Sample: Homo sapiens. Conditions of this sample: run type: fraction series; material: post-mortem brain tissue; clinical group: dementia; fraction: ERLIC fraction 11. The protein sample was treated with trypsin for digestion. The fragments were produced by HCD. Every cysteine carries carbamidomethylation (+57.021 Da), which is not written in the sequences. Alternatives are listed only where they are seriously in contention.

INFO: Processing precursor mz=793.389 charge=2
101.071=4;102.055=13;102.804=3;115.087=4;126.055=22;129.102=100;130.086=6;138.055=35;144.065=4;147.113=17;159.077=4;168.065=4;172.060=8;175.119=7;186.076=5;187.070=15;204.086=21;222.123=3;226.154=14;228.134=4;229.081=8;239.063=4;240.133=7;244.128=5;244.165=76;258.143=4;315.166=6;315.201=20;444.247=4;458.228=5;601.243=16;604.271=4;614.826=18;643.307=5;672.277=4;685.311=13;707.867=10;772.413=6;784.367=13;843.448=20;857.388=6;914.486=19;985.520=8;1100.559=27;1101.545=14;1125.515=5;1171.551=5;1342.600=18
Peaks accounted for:
147.113: y1 +K
244.165: y2 +P
315.201: y3 +A
444.247: y4 +E
772.413: y7 +AKE
843.448: y8 +A
914.486: y9 +A
985.520: y10 +A
1100.559: y11 +D
614.826: y12²⁺ +K
707.867: y14²⁺ +GE
172.060: b1 +(+42.01)-E
229.081: b2 +G
601.243: b5 +EKD
672.277: b6 +A
1342.600: b13
129.102: y1-H2O
130.086: y1-NH3
226.154: y2-H2O
1125.515: b11-NH3
144.065: a1
784.367: parent-H2O²⁺
159.077: GE-CO internal
187.070: GE internal
240.133: EK-H2O internal
244.128: KD internal
258.143: EK internal
315.166: GEK internal
102.055: Imm-E
Matches:
1. (+42.01)-EGEKDAAAAKEEAPK (confidence 0.99)
Modified residues: acetylation on the N-terminus
Elemental formula: C66H108N18O27
Calculated mass: 1584.7631 Da
Backbone bonds with an ion: 12 of 14
Protein: Brain acid soluble protein 1 (BASP1, P80723)
Precursor neutral mass: 1584.763 Da
Stretches of unproven order: A9-E11